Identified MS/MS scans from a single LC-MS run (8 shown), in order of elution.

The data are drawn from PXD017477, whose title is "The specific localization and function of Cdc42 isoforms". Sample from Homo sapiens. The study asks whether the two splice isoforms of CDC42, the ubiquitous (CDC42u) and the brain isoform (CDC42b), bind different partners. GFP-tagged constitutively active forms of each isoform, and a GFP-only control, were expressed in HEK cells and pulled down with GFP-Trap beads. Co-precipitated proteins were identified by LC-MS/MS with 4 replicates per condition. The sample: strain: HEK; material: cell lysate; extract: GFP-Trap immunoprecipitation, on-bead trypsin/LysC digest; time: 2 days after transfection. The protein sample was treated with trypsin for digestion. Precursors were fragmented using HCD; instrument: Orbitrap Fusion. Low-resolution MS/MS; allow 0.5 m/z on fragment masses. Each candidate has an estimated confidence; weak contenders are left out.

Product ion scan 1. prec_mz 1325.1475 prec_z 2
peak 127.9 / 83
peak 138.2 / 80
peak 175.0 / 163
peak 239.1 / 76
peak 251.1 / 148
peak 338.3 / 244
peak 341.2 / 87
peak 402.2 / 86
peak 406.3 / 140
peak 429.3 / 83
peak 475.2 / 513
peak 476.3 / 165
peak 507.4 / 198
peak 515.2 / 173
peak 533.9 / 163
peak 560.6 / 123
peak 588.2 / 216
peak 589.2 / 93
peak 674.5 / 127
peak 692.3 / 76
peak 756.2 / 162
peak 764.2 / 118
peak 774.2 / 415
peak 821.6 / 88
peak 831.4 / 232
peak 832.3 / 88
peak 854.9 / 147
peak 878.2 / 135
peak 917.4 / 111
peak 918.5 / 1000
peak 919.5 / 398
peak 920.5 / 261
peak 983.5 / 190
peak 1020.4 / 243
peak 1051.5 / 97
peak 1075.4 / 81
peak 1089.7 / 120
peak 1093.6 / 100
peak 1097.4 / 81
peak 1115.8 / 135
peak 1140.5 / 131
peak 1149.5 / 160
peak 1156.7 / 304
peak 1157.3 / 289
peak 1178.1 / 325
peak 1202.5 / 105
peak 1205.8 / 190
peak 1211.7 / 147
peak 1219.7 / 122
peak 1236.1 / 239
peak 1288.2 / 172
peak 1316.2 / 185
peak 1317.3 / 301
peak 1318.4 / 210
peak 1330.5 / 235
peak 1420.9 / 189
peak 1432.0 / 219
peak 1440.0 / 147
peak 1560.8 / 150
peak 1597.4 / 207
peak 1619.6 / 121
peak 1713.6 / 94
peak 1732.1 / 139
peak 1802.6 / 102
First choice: THVHIGEGPSTISNSTIPENATSSGR (confident, 99%)
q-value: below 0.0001
Assignments:
- 175.0: y(1)
- 239.1: b(2)
- 338.3: b(3)
- 406.3: y(4)
- 475.2: b(4)
- 476.3: b(4) 13C
- 507.4: y(5)
- 588.2: b(5)
- 589.2: b(5) 13C
- 692.3: y(7)
- 756.2: b(7)-H2O
- 774.2: b(7)
- 821.6: y(8)
- 831.4: b(8)
- 832.3: b(8) 13C
- 918.5: y(9)
- 919.5: y(9) 13C
- 1156.7: y(23)(2+)
- 1202.5: y(12)-NH3
- 1211.7: b(12)-H2O
- 1219.7: y(12)
- 1316.2: precursor-H2O(2+)
- 1420.9: y(14)
- 1732.1: b(17)

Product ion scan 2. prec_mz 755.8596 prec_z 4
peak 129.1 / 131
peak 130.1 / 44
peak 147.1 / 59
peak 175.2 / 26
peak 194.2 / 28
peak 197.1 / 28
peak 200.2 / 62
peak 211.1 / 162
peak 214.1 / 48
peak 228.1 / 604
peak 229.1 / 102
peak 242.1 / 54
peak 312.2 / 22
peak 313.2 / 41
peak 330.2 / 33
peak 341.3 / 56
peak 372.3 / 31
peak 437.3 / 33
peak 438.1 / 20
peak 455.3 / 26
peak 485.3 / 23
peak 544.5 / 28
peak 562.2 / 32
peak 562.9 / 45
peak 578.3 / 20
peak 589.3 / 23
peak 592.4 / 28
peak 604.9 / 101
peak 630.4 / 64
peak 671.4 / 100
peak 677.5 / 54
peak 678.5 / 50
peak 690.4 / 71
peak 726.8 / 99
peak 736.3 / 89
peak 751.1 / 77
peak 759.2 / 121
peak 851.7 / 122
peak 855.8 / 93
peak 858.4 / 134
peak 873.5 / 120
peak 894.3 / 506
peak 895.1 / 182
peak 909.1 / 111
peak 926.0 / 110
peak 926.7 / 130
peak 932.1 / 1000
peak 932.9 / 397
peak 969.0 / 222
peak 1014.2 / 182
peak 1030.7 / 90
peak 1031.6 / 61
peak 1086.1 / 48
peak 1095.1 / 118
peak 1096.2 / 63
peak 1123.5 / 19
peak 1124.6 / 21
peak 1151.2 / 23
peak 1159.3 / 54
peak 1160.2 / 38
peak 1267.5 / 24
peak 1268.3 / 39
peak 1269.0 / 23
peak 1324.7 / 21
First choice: VQIDTFKENENGEYTEHLHSASCQIK (fairly confident, 90%)
Assignments:
- 129.1: y(1)-H2O
- 147.1: y(1)
- 200.2: a(2)
- 211.1: b(2)-NH3
- 228.1: b(2)
- 242.1: y(2)-H2O
- 313.2: a(3)
- 341.3: b(3)
- 437.3: y(8)(2+)
- 578.3: y(5)
- 677.5: y(12)(2+)
- 736.3: y(7)
- 759.2: y(13)(2+)
- 851.7: y(15)(2+)
- 855.8: y(22)(3+)
- 873.5: y(8)
- 894.3: y(23)(3+)
- 909.1: y(16)(2+)
- 926.0: y(24)-H2O(3+)
- 932.1: y(24)(3+)
- 1030.7: y(18)(2+)
- 1095.1: y(19)(2+)
- 1123.5: y(10)
- 1159.3: y(20)(2+)

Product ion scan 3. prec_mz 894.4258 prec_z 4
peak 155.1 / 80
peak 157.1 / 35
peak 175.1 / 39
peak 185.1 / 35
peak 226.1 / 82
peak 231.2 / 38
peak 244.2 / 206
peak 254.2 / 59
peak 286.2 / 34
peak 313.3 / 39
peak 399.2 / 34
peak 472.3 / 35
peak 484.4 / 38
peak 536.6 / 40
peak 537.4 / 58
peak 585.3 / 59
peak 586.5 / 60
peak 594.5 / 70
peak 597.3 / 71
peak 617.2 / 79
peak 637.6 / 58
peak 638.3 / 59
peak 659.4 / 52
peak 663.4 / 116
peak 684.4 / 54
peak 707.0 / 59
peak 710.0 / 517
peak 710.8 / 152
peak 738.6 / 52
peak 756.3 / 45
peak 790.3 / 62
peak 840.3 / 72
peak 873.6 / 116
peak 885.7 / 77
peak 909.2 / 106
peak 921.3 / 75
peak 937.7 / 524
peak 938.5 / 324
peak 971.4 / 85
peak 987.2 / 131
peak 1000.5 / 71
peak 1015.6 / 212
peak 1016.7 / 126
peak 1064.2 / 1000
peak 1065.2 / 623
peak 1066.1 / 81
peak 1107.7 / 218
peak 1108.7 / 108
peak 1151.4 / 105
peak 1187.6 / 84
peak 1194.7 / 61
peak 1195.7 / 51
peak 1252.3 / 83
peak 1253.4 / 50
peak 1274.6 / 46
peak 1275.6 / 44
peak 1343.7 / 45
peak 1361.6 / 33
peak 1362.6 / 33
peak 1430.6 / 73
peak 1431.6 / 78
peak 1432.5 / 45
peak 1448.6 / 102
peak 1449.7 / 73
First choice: SDSHGLSSSLTDSSSPGVGASCRPSSQPIMSQSLPK (fairly confident, 90%)
Assignments:
- 175.1: a(2)
- 185.1: b(2)-H2O
- 226.1: y(2)-H2O
- 244.2: y(2)
- 399.2: a(4)
- 484.4: b(5)
- 594.5: b(12)(2+)
- 597.3: b(6)
- 659.4: y(6)
- 684.4: b(7)
- 710.0: y(21)(3+)
- 790.3: y(7)
- 840.3: b(9)-H2O
- 873.6: y(16)(2+)
- 909.2: y(17)(2+)
- 937.7: y(18)(2+)
- 971.4: b(10)
- 987.2: y(19)(2+)
- 1000.5: y(9)
- 1015.6: y(20)(2+)
- 1064.2: y(21)(2+)
- 1107.7: y(22)(2+)
- 1151.4: y(23)(2+)
- 1187.6: b(12)
- 1194.7: y(24)(2+)
- 1252.3: y(25)(2+)
- 1274.6: b(13)
- 1275.6: b(13) 13C
- 1343.7: b(14)-H2O
- 1361.6: b(14)
- 1362.6: b(14) 13C
- 1430.6: b(15)-H2O
- 1448.6: b(15)
- 1449.7: b(15) 13C

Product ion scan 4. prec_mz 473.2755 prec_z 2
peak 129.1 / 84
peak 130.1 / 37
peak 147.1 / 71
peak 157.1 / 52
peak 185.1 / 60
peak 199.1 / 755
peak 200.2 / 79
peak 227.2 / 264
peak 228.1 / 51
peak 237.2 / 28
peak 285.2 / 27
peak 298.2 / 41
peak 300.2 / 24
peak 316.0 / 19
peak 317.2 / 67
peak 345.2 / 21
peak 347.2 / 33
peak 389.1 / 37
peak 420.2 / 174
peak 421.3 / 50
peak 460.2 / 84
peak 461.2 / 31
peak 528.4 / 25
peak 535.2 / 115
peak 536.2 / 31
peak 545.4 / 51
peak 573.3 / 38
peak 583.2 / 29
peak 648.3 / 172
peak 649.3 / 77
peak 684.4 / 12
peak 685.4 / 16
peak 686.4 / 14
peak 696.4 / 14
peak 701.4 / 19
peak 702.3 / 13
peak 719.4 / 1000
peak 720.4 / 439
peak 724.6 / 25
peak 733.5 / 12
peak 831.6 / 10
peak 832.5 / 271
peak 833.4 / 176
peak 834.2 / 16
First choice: ILALDCGLK (fairly confident, 90%)
Assignments:
- 129.1: y(1)-H2O
- 147.1: y(1)
- 199.1: a(2)
- 227.2: b(2)
- 298.2: b(3)
- 300.2: y(3)-NH3
- 317.2: y(3)
- 420.2: y(4)
- 421.3: y(4) 13C
- 535.2: y(5)
- 536.2: y(5) 13C
- 648.3: y(6)
- 649.3: y(6) 13C
- 686.4: b(7)
- 701.4: y(7)-H2O
- 719.4: y(7)
- 720.4: y(7) 13C
- 832.5: y(8)
- 833.4: y(8) 13C

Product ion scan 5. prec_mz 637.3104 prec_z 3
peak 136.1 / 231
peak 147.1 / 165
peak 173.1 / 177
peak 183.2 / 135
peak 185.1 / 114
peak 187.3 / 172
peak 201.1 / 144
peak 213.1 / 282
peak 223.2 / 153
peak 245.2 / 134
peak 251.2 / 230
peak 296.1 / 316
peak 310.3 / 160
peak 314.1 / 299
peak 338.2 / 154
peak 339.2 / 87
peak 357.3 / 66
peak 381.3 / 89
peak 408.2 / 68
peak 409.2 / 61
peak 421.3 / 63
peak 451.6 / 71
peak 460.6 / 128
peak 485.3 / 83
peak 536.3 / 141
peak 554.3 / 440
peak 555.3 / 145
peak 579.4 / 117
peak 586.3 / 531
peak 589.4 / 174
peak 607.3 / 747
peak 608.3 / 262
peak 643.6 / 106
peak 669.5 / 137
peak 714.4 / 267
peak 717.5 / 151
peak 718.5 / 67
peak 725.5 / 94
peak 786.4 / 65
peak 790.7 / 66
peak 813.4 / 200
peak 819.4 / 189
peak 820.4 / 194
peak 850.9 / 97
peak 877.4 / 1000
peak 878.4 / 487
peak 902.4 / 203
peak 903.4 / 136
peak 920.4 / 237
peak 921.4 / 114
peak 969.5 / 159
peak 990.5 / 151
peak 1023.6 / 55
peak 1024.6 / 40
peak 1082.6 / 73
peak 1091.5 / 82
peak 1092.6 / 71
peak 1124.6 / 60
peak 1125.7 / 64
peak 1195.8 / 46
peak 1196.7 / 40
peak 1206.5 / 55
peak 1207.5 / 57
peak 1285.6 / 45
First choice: HISPTAPDTLGCYPFYK (fairly confident, 90%)
Assignments:
- 136.1: imm Y
- 147.1: y(1)
- 223.2: a(2)
- 251.2: b(2)
- 310.3: y(2)
- 338.2: b(3)
- 460.6: b(9)(2+)
- 536.3: b(5)
- 554.3: y(4)
- 555.3: y(4) 13C
- 579.4: a(6)
- 589.4: b(6)-H2O
- 607.3: b(6)
- 608.3: b(6) 13C
- 717.5: y(5)
- 718.5: y(5) 13C
- 819.4: b(8)
- 820.4: y(6)
- 877.4: y(7)
- 878.4: y(7) 13C
- 902.4: b(9)-H2O
- 903.4: b(9)-H2O 13C
- 920.4: b(9)
- 921.4: b(9) 13C
- 990.5: y(8)
- 1091.5: y(9)
- 1092.6: y(9) 13C
- 1206.5: y(10)
- 1285.6: y(11)-H2O

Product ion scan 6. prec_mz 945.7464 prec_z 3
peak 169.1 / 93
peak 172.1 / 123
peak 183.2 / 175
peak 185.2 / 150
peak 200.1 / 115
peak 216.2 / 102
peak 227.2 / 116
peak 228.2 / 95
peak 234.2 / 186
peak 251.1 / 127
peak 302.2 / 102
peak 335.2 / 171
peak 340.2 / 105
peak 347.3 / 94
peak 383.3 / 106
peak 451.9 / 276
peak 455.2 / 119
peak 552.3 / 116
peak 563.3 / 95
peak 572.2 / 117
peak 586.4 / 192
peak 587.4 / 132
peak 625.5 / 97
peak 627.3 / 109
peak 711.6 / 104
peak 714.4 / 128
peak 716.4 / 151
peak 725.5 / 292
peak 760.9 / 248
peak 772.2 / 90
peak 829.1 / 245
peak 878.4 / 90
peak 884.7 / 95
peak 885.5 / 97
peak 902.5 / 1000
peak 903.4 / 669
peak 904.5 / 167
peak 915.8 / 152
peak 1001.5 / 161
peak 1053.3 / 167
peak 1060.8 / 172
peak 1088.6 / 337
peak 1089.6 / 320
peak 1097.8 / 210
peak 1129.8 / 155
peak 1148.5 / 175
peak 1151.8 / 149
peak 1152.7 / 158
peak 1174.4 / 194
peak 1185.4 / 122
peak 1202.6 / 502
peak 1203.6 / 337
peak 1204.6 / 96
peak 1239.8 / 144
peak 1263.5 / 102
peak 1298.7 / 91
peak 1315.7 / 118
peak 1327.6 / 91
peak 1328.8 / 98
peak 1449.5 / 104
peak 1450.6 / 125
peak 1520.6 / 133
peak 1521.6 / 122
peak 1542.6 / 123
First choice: LHGGFDSDCSEDGEALNGEPELDLTSK (fairly confident, 90%)
Assignments:
- 183.2: b(4)(2+)
- 234.2: y(2)
- 251.1: b(2)
- 335.2: y(3)
- 451.9: y(8)(2+)
- 563.3: y(5)
- 627.3: b(6)
- 714.4: b(7)
- 716.4: b(14)-H2O(2+)
- 725.5: b(14)(2+)
- 760.9: b(15)(2+)
- 885.5: y(8)-NH3
- 902.5: y(8)
- 903.4: y(8) 13C
- 1001.5: b(10)-H2O
- 1088.6: y(10)
- 1148.5: b(11)
- 1202.6: y(11)
- 1203.6: y(11) 13C
- 1263.5: b(12)
- 1298.7: y(12)-NH3
- 1315.7: y(12)
- 1449.5: b(14)
- 1520.6: b(15)
- 1521.6: b(15) 13C

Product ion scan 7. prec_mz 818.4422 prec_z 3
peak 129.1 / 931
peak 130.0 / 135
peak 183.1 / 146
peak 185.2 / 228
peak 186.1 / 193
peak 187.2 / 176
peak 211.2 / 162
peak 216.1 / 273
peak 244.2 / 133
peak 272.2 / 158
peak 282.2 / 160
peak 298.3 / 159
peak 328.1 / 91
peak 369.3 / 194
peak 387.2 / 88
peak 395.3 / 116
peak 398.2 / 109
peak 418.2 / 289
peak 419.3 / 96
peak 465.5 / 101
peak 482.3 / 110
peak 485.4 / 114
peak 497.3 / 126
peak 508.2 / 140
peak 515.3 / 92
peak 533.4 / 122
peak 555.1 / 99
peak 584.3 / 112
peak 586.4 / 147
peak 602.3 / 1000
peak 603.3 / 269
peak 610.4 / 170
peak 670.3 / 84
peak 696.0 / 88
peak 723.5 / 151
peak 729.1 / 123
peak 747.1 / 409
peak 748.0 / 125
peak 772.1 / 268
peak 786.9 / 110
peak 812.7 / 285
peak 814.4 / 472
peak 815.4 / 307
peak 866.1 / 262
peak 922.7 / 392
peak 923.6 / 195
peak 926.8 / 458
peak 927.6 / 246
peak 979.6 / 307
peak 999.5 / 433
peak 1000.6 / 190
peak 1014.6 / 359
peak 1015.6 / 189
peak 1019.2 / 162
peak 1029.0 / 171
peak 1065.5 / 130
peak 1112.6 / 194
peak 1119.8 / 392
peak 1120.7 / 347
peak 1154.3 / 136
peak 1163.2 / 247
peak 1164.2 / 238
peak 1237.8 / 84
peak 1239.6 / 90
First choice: KSPLALLAQTCSQIGKPDPSPSSK (fairly confident, 90%)
Assignments:
- 129.1: y(1)-H2O
- 216.1: b(2)
- 418.2: y(4)
- 419.3: y(4) 13C
- 497.3: b(5)
- 584.3: y(6)-H2O
- 602.3: y(6)
- 603.3: y(6) 13C
- 610.4: b(6)
- 723.5: b(7)
- 747.1: y(22)(3+)
- 812.7: precursor-H2O(3+)
- 814.4: y(8)
- 815.4: y(8) 13C
- 866.1: y(17)(2+)
- 922.7: y(18)(2+)
- 926.8: b(18)(2+)
- 999.5: y(10)
- 1000.6: y(10) 13C
- 1014.6: y(20)(2+)
- 1112.6: y(11)
- 1119.8: y(22)(2+)
- 1154.3: b(23)(2+) or y(23)-H2O(2+)
- 1163.2: y(23)(2+)

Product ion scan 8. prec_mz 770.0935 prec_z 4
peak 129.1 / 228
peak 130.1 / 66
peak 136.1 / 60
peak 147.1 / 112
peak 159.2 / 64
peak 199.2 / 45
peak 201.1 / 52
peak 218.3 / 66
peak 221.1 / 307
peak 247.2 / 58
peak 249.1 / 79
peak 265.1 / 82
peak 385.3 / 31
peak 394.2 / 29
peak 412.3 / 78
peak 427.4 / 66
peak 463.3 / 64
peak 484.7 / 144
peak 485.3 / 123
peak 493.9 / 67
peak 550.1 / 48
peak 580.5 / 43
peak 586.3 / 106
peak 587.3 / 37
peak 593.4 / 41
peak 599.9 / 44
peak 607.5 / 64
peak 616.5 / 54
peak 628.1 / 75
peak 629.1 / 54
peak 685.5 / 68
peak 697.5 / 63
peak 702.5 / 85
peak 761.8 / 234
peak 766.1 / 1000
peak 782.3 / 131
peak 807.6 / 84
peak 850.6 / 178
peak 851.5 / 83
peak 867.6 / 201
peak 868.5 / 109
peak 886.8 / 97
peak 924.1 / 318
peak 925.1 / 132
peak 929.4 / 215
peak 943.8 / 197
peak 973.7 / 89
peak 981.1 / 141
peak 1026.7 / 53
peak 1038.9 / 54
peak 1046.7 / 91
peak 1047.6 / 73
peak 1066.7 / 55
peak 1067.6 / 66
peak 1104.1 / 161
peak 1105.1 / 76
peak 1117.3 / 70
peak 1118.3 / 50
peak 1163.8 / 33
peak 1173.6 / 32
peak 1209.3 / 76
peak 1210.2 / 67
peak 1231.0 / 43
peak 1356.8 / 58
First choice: EYKEAIHDMNFSNEDMIREFDNMAK (confident, 99%)
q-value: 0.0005
Assignments:
- 129.1: y(1)-H2O
- 136.1: imm Y
- 147.1: y(1)
- 201.1: y(2)-NH3
- 218.3: y(2)
- 265.1: a(2)
- 463.3: y(4)
- 493.9: b(8)(2+)
- 550.1: b(4)
- 685.5: y(11)(2+)
- 782.3: y(19)(3+)
- 850.6: y(14)(2+)
- 886.8: y(22)(3+)
- 924.1: y(15)(2+)
- 929.4: y(23)(3+)
- 981.1: y(16)(2+)
- 1046.7: y(17)(2+)
- 1104.1: y(18)(2+)